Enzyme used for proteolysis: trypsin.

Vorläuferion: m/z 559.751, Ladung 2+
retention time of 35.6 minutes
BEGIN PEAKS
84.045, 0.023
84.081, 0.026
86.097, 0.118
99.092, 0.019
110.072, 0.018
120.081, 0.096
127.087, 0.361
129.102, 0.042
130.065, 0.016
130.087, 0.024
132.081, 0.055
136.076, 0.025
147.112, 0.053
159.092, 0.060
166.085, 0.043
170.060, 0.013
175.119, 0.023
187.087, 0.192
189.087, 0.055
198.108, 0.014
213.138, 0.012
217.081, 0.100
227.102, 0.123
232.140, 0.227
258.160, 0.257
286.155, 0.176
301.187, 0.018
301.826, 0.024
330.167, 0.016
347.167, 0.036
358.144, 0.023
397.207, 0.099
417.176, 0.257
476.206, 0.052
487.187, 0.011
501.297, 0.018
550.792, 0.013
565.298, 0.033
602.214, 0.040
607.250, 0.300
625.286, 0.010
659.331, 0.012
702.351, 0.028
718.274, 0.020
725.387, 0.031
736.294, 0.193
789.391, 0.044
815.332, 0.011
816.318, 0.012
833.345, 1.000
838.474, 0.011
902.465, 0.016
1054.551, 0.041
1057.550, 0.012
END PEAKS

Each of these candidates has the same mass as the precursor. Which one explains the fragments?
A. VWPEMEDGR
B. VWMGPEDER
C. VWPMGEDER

Result: A, VWPEMEDGR. b and y ions matched in the spectrum: 9 for A, 5 for B and 6 for C.

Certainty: almost certain
Matched peaks:
| m/z | ion |
|---|---|
| 84.045 | imm. E-H2O |
| 159.092 | imm. W |
| 175.119 | y1+ |
| 227.102 | internal PE |
| 232.140 | y2+ |
| 258.160 | a2+ |
| 286.155 | b2+ |
| 347.167 | y3+ |
| 358.144 | internal PEM |
| 417.176 | y7++ |
| 476.206 | y4+ |
| 487.187 | internal PEME |
| 602.214 | internal PEMED |
| 607.250 | y5+ |
| 625.286 | b5-H2O+ |
| 736.294 | y6+ |
| 815.332 | y7-H2O+ |
| 816.318 | y7-NH3+ |
| 833.345 | y7+ |